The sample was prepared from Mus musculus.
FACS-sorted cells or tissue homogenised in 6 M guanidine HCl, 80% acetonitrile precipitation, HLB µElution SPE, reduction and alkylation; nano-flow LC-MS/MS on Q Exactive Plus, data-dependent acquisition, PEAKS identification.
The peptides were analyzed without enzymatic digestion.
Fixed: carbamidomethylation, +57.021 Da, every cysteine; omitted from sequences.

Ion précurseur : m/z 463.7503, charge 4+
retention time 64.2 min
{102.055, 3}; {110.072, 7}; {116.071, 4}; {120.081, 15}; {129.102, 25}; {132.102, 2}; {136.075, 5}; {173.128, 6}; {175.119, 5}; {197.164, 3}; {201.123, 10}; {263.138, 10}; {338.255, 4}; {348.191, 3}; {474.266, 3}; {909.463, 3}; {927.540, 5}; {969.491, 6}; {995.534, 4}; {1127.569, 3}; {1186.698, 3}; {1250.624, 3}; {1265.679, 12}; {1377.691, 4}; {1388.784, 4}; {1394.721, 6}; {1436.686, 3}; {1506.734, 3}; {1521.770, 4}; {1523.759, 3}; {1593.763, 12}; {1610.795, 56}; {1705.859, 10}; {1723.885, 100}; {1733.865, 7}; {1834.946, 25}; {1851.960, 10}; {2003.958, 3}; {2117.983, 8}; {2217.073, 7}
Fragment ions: 175.119 y1 +R | 474.266 y4 +EGL | 995.534 y8 | 1265.679 y10 +NR | 1394.721 y11 +E | 1523.759 y12 +E | 1610.795 y13 +S | 1723.885 y14 +L | 1377.691 y11-NH3 | 1506.734 y12-NH3 | 1593.763 y13-NH3 | 1705.859 y14-H2O | 173.128 int. LS-CO | 201.123 int. LS | 102.055 imm E | 110.072 imm H
Proposed peptide: KLSEENRHLRDEGLR, near certain
Modified residues: none
Molecular formula: C76H130N28O26
Precursor mass error: +0.5 ppm
Cleavages seen: 8 of 14
Order not shown by the fragments: N6-R7, H8-D11, E12-L14